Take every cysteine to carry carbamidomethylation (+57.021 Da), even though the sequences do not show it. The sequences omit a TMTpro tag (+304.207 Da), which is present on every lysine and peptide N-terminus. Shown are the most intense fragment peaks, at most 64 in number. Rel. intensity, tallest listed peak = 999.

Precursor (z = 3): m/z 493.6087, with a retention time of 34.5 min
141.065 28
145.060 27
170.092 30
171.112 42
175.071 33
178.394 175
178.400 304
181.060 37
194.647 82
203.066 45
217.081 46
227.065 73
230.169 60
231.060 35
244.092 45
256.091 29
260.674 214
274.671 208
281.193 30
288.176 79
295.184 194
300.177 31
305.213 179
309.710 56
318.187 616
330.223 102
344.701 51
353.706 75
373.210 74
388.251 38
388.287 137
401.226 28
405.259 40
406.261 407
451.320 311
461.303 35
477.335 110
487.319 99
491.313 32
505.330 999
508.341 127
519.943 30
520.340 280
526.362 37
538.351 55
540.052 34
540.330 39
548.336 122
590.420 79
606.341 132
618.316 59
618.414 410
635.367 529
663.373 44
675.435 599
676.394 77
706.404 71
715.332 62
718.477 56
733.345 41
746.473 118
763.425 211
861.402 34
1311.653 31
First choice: TVLGADS(ph)K
Reliability: 0.99
PTMs: phosphorylation on S7
Theoretical neutral mass: 1477.8039 Da
Mass error: +0.3 ppm
Cleavages seen: 7 of 7
Protein match: Holliday junction recognition protein (HJURP, Q8NCD3)
Organism: Homo sapiens
What each peak is:
* 451.320 = y1
* 618.316 = y2
* 733.345 = y3
* 861.402 = y5
* 406.261 = b1
* 505.330 = b2
* 618.414 = b3
* 675.435 = b4
* 746.473 = b5
* 520.340 = y2-H3PO4
* 260.674 = y2-H3PO4²⁺
* 635.367 = y3-H3PO4
* 715.332 = y3-H2O
* 318.187 = y3-H3PO4²⁺
* 706.404 = y4-H3PO4
* 353.706 = y4-H3PO4²⁺
* 763.425 = y5-H3PO4
* 487.319 = b2-H2O
* 477.335 = a2
* 590.420 = a3
* 718.477 = a5
* 171.112 = int. LG
* 244.092 = int. GAD
* 305.213 = intact tag

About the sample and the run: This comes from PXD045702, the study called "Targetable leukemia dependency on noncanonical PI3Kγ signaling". Sampled organism(s): Homo sapiens. Protein cleavage by trypsin. Instrument and fragmentation method: Orbitrap Fusion Lumos, HCD.